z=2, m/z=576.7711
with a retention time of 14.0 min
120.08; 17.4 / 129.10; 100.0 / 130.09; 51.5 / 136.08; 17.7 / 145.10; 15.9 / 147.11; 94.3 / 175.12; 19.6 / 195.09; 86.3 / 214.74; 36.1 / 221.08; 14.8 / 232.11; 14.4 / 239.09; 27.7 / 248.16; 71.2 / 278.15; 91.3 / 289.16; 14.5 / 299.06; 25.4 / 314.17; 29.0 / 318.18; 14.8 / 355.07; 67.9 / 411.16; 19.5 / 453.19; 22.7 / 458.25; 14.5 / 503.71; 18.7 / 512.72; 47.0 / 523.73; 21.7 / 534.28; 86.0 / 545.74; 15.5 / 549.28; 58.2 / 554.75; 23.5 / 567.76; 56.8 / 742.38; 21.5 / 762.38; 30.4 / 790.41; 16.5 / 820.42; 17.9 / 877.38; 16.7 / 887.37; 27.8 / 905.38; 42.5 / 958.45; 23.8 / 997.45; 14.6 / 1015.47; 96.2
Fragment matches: 147.11: y1; 248.16: y2; 742.38: y6; 958.45: y8; 1015.47: y9; 195.09: b2; 411.16: b4; 905.38: b8; 453.19: b8²⁺; 503.71: b9²⁺; 129.10: y1-H2O; 130.09: y1-NH3; 997.45: y9-H2O; 887.37: b8-H2O; 877.38: a8; 567.76: precursor-H2O²⁺
Candidates, best first:
1. HGTDMVIETK and a sodium ion in place of a proton (+21.982 Da), position not fixed by the fragments [0.90]
Protein: Mucin-2 (Fcgbpl1, E9PVG8)
Position in protein: 934-943
Precursor neutral mass: 1151.528 Da

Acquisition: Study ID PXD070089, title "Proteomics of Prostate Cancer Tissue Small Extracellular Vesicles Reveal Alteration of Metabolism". Sample organism: Mus musculus. Experimental condition: material: prostate tissue small extracellular vesicles; extract: ultracentrifugation with iodixanol density cushion. The proteins were cleaved with trypsin. Instrument and fragmentation method: Q Exactive HF, HCD.